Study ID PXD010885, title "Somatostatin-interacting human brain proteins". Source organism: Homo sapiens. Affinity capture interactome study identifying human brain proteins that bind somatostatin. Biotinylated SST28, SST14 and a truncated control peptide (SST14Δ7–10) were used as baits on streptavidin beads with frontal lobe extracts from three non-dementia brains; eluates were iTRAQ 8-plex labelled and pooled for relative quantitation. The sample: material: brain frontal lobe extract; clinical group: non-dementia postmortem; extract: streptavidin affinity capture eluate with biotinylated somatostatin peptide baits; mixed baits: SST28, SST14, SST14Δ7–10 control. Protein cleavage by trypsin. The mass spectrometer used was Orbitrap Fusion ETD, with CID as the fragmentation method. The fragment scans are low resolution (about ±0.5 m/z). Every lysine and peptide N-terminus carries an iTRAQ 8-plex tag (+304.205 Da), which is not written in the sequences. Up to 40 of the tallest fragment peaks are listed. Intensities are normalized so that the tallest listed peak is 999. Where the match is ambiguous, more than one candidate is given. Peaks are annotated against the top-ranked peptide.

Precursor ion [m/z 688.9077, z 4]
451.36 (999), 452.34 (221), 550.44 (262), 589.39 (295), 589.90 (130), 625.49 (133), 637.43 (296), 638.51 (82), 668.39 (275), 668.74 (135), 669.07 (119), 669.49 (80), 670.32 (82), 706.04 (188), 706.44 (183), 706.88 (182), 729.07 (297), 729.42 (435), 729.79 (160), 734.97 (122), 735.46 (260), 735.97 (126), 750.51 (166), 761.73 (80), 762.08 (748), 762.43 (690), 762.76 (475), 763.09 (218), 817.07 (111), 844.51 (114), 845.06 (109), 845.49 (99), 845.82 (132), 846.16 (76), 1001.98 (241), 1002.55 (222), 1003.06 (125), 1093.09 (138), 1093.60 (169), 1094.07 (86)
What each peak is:
- y1, 451.36
- y1 isotope, 452.34
- y2, 550.44
- b5 2+, 589.39
- y3, 637.43
- y3 isotope, 638.51
- y4, 750.51
- b10 2+, 844.51
- b12 2+, 1001.98
Proposed peptide: MPVIKPDIANWELSVK
Confidence: 99%
Theoretical neutral mass: 2751.6125 Da; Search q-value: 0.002; Protein match: Propionyl-CoA carboxylase alpha chain, mitochondrial (PCCA, P05165); Protein positions: 549-564; Neutral mass: 2751.602 Da; Order not shown by the fragments: M1-K5, P6-N10, W11-E12